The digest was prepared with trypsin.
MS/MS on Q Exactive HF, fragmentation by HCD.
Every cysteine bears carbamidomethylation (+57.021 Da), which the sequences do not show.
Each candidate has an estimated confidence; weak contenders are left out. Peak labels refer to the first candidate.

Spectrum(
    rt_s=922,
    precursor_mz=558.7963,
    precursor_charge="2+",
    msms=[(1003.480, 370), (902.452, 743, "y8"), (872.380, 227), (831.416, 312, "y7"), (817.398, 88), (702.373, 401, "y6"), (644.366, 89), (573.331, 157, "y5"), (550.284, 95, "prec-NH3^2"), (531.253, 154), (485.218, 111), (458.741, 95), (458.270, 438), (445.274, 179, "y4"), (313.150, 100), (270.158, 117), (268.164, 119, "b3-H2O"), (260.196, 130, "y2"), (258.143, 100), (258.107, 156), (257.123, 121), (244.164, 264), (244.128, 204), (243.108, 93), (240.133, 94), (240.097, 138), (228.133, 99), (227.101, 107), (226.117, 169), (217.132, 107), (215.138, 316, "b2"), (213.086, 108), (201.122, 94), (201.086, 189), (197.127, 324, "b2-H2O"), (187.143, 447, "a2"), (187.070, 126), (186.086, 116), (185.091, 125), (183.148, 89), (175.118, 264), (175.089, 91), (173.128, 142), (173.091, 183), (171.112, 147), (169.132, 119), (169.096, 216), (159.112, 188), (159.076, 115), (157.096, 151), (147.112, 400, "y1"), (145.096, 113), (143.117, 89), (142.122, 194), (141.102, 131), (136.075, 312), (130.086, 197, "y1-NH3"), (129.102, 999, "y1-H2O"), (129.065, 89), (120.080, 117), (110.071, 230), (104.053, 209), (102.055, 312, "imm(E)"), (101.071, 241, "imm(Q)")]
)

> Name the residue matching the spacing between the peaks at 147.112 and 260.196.
Difference 113.084, in line with leucine or isoleucine (L/I) (residue mass 113.084).

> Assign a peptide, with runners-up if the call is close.
  LTAEEQGQIK (0.99)

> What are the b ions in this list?
b2.